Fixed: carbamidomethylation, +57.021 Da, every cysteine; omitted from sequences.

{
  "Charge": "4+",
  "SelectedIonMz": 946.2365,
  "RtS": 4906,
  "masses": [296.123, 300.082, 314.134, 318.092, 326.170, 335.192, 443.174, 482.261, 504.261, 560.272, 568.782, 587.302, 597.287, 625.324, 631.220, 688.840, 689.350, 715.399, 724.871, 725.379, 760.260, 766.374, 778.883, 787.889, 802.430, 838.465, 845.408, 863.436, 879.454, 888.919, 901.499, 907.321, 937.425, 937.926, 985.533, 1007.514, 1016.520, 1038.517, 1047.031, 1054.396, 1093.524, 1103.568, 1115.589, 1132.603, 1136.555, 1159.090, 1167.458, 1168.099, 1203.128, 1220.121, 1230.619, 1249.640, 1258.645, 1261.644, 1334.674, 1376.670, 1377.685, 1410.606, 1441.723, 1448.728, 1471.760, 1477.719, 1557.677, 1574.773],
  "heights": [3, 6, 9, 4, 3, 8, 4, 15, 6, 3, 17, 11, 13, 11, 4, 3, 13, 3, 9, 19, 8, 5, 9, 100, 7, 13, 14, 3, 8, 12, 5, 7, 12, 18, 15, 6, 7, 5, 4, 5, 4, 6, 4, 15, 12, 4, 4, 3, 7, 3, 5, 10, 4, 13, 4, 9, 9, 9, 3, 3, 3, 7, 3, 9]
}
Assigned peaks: {"internal-PDL": 326.170, "b8^2+": 504.261, "b9-NH3^2+": 560.272, "b9^2+": 568.782, "y6": 587.302, "b10^2+": 625.324, "b11^2+": 689.350, "y7": 715.399, "b12^2+": 724.871, "b6": 766.374, "y8": 802.430, "b7": 879.454, "y9": 901.499, "b8": 1007.514, "y10": 1016.520, "y19-NH3^2+": 1038.517, "y19^2+": 1047.031, "y20^2+": 1103.568, "y11": 1115.589, "b9": 1136.555, "y21-NH3^2+": 1159.090, "b20^2+": 1220.121, "y12": 1230.619, "b10": 1249.640, "b12": 1448.728, "y14": 1471.760}
Interpretation: KLHEEEIQELQAQIQEQHVQIDVDVSKPDLTAA
Certainty: firm
Alternative assignments: none close
PTMs: none | Formula: C163H265N45O58 | Precursor error: -0.0 ppm | Intensity explained: 30% | Bonds covered: 18 of 32 | Taxon: Homo sapiens | Residues whose order the peaks leave open: K1-E6, Q15-V19, P28-A33

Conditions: The sample is from Homo sapiens. Experimental condition: material: lung tissue; clinical group: adjacent non-malignant lung tissue; method: nanoLC-MS/MS, Q Exactive Plus, data-dependent, label-free. Peptides were fragmented with HCD.